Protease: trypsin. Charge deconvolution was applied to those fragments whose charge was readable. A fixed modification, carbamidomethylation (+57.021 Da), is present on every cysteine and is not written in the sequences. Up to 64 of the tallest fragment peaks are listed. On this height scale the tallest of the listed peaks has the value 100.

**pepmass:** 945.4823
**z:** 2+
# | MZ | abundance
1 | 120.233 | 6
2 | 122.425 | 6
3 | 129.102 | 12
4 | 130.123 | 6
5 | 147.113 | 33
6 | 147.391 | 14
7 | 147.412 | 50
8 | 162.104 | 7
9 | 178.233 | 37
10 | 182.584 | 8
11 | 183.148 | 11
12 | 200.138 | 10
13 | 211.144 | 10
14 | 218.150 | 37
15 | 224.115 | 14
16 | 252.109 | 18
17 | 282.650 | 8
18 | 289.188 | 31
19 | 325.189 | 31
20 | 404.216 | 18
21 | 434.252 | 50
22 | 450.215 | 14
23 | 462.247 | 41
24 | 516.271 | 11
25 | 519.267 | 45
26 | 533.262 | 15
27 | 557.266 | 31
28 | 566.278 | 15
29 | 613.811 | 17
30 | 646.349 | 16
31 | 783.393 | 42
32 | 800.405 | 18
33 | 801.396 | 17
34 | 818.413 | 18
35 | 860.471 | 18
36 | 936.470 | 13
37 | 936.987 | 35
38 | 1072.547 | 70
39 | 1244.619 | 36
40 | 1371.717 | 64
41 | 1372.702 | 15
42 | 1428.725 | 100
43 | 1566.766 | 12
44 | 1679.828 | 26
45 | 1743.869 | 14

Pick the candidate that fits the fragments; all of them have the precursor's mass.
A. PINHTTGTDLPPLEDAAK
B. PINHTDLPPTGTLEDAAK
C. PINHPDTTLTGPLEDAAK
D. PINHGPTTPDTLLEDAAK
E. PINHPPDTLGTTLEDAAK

D, which is PINHGPTTPDTLLEDAAK. Matches (b and y ions) = 16 for A, 15 for B, 16 for C, 21 for D and 15 for E.

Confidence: near certain, 99%
Annotated peaks: 129.102 y1-H2O | 147.113 y1 | 183.148 a2 | 211.144 b2 | 218.150 y2 | 224.115 int NH-CO | 252.109 int NH | 289.188 y3 | 325.189 b3 | 404.216 y4 | 434.252 a4 | 462.247 b4 | 519.267 b5 | 533.262 y5 | 557.266 b11-H2O^2+ | 566.278 b11^2+ | 613.811 b12-H2O^2+ | 646.349 y6 | 783.393 y15^2+ | 800.405 b8-H2O | 801.396 b15^2+ | 818.413 b8 | 860.471 y8 | 936.470 precursor-H2O^2+ | 936.987 precursor-NH3^2+ | 1072.547 y10 | 1244.619 b12 | 1371.717 y13 | 1428.725 y14 | 1679.828 y16 | 1743.869 b17